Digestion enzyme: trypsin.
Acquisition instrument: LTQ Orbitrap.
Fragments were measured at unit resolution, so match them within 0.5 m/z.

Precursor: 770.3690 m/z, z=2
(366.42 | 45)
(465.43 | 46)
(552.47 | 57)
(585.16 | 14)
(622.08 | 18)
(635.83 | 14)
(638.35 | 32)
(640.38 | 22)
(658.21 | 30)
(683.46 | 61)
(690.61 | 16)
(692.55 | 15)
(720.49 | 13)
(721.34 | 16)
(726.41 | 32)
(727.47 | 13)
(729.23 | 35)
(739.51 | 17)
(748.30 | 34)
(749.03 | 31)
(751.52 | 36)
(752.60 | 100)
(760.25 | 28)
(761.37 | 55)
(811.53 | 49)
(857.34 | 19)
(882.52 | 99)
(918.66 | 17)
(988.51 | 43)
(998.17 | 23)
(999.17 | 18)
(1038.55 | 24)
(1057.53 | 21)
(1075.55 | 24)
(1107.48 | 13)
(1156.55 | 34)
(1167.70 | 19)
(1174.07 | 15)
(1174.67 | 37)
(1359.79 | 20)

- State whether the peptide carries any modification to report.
  Yes, it carries a heavy SILAC label on R14.

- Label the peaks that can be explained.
  366.42,y3
465.43,y4
552.47,y5
683.46,y6
811.53,y7
882.52,y8
1038.55,y10
1167.70,y11
658.21,b6
729.23,b7
857.34,b8
988.51,b9
1075.55,b10
1174.67,b11
1359.79,b13
640.38,b6-H2O
1057.53,b10-H2O
1156.55,b11-H2O
761.37,precursor-H2O++

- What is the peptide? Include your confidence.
  GWEEGVAQMSVGQR(+6), 99%

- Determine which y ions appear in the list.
  y3, y4, y5, y6, y7, y8, y10 and y11.

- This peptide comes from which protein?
  Peptidyl-prolyl cis-trans isomerase FKBP1A (Fkbp1a, P26883), residues 59 to 72.

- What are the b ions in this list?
  b6, b7, b8, b9, b10, b11 and b13.

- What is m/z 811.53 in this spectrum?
  At m/z 811.53 the ion is y7, which denotes the last 7 residues (QMSVGQR), charge 1+.